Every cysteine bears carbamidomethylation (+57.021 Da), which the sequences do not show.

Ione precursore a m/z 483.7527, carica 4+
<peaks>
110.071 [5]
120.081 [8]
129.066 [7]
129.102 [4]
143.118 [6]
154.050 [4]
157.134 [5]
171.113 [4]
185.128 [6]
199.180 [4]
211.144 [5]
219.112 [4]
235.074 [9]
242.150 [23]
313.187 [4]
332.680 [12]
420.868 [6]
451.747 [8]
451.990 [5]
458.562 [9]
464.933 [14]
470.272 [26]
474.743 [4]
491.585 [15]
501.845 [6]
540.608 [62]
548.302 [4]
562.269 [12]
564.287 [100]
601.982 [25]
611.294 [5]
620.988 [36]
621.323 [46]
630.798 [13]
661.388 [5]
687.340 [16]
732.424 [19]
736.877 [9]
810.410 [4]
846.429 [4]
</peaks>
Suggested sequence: AGLAFVLHCIADGHPTPR
Confidence: very strong, 99%
PTMs: only the fixed ones
Elemental formula: C86H134N26O23S
Calculated monoisotopic mass: 1930.9836 Da
Mass error: -1.0 ppm
Explained intensity: 82%
Bonds covered: 10 of 17
Neutral mass: 1930.982 Da
Annotation: 110.07 = Imm-H, 120.08 = Imm-F, 129.07 = b2, 143.12 = int(GL-CO), 157.13 = int(LA-CO), 171.11 = int(GL), 185.13 = int(LA), 219.11 = int(AF), 242.15 = b3, 313.19 = b4, 332.68 = y6++, 420.87 = y11+++, 458.56 = y12+++, 470.27 = y4, 491.59 = y13+++, 540.61 = y14+++, 562.27 = y10++, 564.29 = y15+++, 601.98 = y16+++, 620.99 = y17+++, 621.32 = y17+++ isotope, 630.80 = y11++, 687.34 = y12++, 736.88 = y13++, 810.41 = y14++

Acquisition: Fragmentation type: HCD. These are synthetic peptides, not a digest.